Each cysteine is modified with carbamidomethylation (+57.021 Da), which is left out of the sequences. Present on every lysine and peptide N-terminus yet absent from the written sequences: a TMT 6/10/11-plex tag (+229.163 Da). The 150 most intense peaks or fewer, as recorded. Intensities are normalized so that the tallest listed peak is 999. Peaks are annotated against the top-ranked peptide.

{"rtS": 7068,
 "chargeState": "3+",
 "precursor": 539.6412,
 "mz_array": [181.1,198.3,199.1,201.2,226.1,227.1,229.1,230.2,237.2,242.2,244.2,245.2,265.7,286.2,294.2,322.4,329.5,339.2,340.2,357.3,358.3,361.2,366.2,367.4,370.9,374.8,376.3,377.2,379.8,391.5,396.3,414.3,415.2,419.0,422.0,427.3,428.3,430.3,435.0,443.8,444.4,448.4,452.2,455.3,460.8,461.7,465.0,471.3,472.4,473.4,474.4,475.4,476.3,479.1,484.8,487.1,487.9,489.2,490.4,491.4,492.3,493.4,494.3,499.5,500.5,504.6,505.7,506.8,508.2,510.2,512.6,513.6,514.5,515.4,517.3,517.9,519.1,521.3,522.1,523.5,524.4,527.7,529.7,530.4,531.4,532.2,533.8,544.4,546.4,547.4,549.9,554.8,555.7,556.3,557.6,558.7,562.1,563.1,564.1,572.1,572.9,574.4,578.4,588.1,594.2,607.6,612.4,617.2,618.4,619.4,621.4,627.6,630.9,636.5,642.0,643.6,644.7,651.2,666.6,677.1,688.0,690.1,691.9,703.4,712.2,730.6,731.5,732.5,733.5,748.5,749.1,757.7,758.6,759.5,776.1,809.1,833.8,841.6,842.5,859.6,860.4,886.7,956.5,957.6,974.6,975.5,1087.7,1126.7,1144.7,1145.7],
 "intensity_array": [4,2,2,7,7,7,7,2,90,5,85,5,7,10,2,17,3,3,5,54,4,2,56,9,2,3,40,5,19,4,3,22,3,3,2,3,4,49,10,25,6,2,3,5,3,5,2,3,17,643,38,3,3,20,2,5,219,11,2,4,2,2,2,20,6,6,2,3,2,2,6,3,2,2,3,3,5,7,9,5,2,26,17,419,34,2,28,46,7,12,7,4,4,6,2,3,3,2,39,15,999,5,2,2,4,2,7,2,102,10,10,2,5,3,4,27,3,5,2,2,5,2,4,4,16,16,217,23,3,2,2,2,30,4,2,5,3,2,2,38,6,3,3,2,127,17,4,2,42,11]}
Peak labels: 237.2 [y2^2], 357.3 [b5-H2O^2], 366.2 [b5^2], 376.3 [y1], 377.2 [y1 isotope], 430.3 [b6^2], 443.8 [y6^2], 473.4 [y2], 474.4 [y2 isotope], 487.9 [b7^2], 530.4 [y3], 531.4 [y3 isotope], 533.8 [parent-H2O^3], 544.4 [b8^2], 564.1 [b9-H2O^2], 572.9 [b9^2], 618.4 [b4], 619.4 [b4 isotope], 643.6 [y4], 644.7 [y4 isotope], 731.5 [b5], 732.5 [b5 isotope], 758.6 [y5], 759.5 [y5 isotope], 859.6 [b6], 860.4 [b6 isotope], 974.6 [b7], 975.5 [b7 isotope], 1144.7 [b9], 1145.7 [b9 isotope]
Suggested sequence: MDAAIQDLGPK
Assignment confidence: 99%
Mods: only the fixed ones | Precursor error: +0.5 ppm | Share of listed intensity explained: 83% | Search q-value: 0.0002 | Protein match: TBC1 domain family member 24 (TBC1D24, Q9ULP9) | Location: 15-25 | Species: Homo sapiens | Precursor neutral mass: 1615.902 Da | Order taken from the database: M1-A4

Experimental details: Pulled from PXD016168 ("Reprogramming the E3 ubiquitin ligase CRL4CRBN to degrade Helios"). The biological source of the sample is Homo sapiens. The sample: run type: fraction series; strain: Jurkat; material: cells; health: T-cell acute lymphoblastic leukemia cell line; time: 4 hours; tmt channels: vehicle (DMSO) x3, ALV1 1 µM, ALV2 1 µM; fraction: 20. Cleaved with trypsin. Measured on Orbitrap Fusion Lumos (CID). Fragment masses are of low resolution, good to about 0.5 m/z.